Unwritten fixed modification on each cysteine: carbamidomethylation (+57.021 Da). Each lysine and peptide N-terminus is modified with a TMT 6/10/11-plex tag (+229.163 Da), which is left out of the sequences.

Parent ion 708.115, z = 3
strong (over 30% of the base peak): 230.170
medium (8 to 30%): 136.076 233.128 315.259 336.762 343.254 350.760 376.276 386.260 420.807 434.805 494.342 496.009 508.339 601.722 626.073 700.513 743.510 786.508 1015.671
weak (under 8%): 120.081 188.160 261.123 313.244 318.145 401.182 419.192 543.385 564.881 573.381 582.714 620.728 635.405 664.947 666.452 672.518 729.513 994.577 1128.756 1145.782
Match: LKPAFIKPYGTVT
Certainty: 0.99
Modified residues: only the fixed ones
Elemental formula: C94[13C]12H171N18[15N]3O23
Bonds covered: 6 of 12
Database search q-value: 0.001
Protein match: Trifunctional enzyme subunit beta, mitochondrial (Hadhb, Q99JY0)
Measured neutral mass: 2121.323 Da
Specificity: one end was not made by the enzyme
Residues whose order the peaks leave open: P3-A4, P8-T13
Ions assigned: 994.577 y7, 343.254 b1 +L, 700.513 b2 +K, 350.760 b2++, 434.805 b4++ +PA, 1015.671 b5 +F, 508.339 b5++, 1128.756 b6 +I, 564.881 b6++, 743.510 b7++ +K, 315.259 a1, 672.518 a2, 318.145 internal-PYG, 419.192 internal-PYGT, 786.508 internal-PAFIK, 120.081 immonium F, 136.076 immonium Y, 230.170 tag ion

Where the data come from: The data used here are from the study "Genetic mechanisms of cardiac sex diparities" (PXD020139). The sample was obtained from Mus musculus. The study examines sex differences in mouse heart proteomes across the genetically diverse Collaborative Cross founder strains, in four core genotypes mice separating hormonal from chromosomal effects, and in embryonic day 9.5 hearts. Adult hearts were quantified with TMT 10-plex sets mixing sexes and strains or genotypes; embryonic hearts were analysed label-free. Recorded for this sample: material: heart; mixed conditions: sexes and strains or genotypes in one TMT set; fraction: 3. The proteins were cleaved with trypsin. The peptide ions were fragmented by HCD; the mass spectrometer was Q Exactive HF.